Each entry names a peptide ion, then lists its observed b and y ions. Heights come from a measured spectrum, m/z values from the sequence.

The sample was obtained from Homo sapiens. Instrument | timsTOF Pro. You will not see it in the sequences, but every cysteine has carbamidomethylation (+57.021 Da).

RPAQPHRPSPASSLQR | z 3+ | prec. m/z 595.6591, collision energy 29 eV
344.188	73	b6(2+)
379.711	52	y7(2+)
422.238	86	b7(2+)
453.257	31	b4
549.804	100	y10(2+)
590.326	54	y5
598.326	58	b11(2+)
666.860	40	y12(2+)
685.358	32	b13(2+)
687.369	28	b6
758.416	34	y7
766.408	58	y14(2+)
814.934	29	y15(2+)
942.500	67	y9

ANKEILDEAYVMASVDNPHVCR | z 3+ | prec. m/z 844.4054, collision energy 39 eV
334.668	54	y5(2+)
335.150	37	y2
391.690	50	y6(2+)
434.218	37	y3
443.225	64	b4
449.203	98	y7(2+)
492.753	28	b9(2+)
498.738	10	y8(2+)
542.254	47	y9(2+)
556.309	76	b5
571.277	18	y4
574.285	44	b10(2+)
577.772	22	y10(2+)
623.819	49	b11(2+)
643.292	81	y11(2+)
668.330	100	y5
669.393	10	b6
689.340	47	b12(2+)
692.827	9	y12(2+)
724.858	41	b13(2+)
768.374	10	b14(2+)
774.358	32	y13(2+)
782.373	60	y6
784.420	60	b7
809.877	41	y14(2+)
875.422	55	b16(2+)
897.400	55	y7
913.463	24	b8
931.912	54	y16(2+)
932.443	10	b17(2+)
984.500	14	b9
988.454	52	y17(2+)
996.468	13	y8
1044.996	39	y18(2+)
1083.500	18	y9
1099.033	31	b20(2+)
1109.517	58	y19(2+)
1147.563	9	b10
1154.537	44	y10
1173.564	44	y20(2+)
1179.049	23	b21(2+)
1246.631	20	b11
1285.578	52	y11
1384.646	19	y12

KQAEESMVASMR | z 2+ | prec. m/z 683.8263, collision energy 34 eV
257.161	80	b2
393.191	57	y3
464.229	61	y4
563.297	13	y5
781.370	14	y7
804.356	28	b7
903.424	59	b8
910.412	100	y8
1039.455	66	y9
1110.492	13	y10
1238.550	13	y11

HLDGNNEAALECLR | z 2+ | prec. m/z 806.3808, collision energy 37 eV
251.150	85	b2
366.177	98	b3
423.199	11	b4
448.234	51	y3
577.276	29	y4
651.284	68	b6
690.360	100	y5
761.397	61	y6
780.327	26	b7
832.435	95	y7
851.364	60	b8
922.401	11	b9
961.477	44	y8
1035.485	79	b10
1075.520	38	y9
1246.584	11	y11
1361.611	48	y12

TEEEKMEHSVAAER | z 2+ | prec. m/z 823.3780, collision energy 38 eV
360.140	100	b3
375.199	17	y3
632.336	65	y6
748.318	32	b6
769.395	15	y7
877.361	20	b7
898.438	42	y8
1029.478	61	y9

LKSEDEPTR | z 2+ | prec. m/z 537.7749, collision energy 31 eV
242.186	43	b2
329.218	29	b3
373.219	32	y3
502.262	35	y4
573.288	14	b5
617.289	25	y5
702.330	35	b6
746.332	23	y6
833.364	100	y7
961.458	14	y8

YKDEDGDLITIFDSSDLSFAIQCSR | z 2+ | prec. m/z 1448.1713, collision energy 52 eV
407.193	93	b3
651.262	100	b5
663.324	24	y5
823.310	67	b7
936.395	50	b8
1081.546	22	y9
1150.526	48	b10
1283.605	28	y11

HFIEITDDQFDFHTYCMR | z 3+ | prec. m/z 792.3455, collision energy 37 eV
285.135	89	b2
306.159	24	y2
398.219	35	b3
434.184	29	y6(2+)
466.190	45	y3
507.718	100	y7(2+)
527.261	51	b4
565.231	26	y8(2+)
623.791	36	b10(2+)
629.253	16	y4
638.766	33	y9(2+)
640.345	47	b5
681.304	28	b11(2+)
702.795	47	y10(2+)
730.301	65	y5
741.393	8	b6
754.838	38	b12(2+)
760.308	47	y11(2+)
817.822	33	y12(2+)
856.420	14	b7
867.360	43	y6
868.346	28	y13(2+)
873.892	47	b14(2+)
924.888	65	y14(2+)
955.423	15	b15(2+)
971.447	7	b8
989.409	47	y15(2+)
1014.428	20	y7
1045.951	37	y16(2+)
1100.959	16	b17(2+)
1119.485	54	y17(2+)
1129.455	22	y8
1276.524	17	y9
1634.636	14	y12